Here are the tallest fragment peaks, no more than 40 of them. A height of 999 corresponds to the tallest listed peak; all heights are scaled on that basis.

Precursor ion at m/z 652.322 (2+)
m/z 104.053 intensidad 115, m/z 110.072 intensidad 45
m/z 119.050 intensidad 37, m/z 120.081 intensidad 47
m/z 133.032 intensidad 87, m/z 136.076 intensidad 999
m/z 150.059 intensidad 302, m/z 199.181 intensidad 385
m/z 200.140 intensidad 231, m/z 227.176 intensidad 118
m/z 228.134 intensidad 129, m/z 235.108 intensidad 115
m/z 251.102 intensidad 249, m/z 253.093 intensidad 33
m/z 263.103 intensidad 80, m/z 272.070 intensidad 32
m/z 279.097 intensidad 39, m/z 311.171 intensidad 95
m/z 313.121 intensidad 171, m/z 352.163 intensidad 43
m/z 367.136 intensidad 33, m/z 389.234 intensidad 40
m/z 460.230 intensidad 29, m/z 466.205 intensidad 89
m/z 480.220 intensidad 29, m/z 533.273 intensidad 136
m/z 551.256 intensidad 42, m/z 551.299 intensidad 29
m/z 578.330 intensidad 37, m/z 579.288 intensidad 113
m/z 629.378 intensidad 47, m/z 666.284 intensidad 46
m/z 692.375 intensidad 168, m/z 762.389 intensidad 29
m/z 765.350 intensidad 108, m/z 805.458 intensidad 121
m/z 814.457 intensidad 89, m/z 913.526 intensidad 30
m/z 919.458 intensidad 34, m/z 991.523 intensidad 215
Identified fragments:
m/z 104.053: imm M
m/z 110.072: imm H
m/z 136.076: imm Y
m/z 150.059: y1
m/z 199.181: a2
m/z 200.140: int(NI-CO)
m/z 227.176: b2
m/z 228.134: int(NI)
m/z 251.102: int(DY-CO)
m/z 253.093: int(DH)
m/z 279.097: int(DY)
m/z 313.121: y2
m/z 352.163: int(VDH)
m/z 367.136: int(DHN)
m/z 466.205: int(VDHN)
m/z 480.220: int(DHNI)
m/z 578.330: b5
m/z 692.375: b6
m/z 805.458: b7
m/z 991.523: b9
Proposed sequence: LIVDHNIADYM - 99%
PTMs: none
Molecular formula: C58H90N14O18S
Theoretical neutral mass: 1302.6278 Da
Matched intensity: 74%
Taxon: Homo sapiens
Neutral mass: 1302.629 Da
Peptide ends: one end was not made by the enzyme
Order taken from the database: V3-H5, A8-D9

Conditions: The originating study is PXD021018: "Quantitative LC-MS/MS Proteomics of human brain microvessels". The material is from Homo sapiens. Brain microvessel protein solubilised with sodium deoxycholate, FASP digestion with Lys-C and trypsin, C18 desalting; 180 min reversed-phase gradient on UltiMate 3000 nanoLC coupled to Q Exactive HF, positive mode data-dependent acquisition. Experimental condition: material: brain microvessels; extract: tryptic peptides (FASP). Digested with trypsin. The spectra come from Q Exactive HF, and fragmentation was by HCD.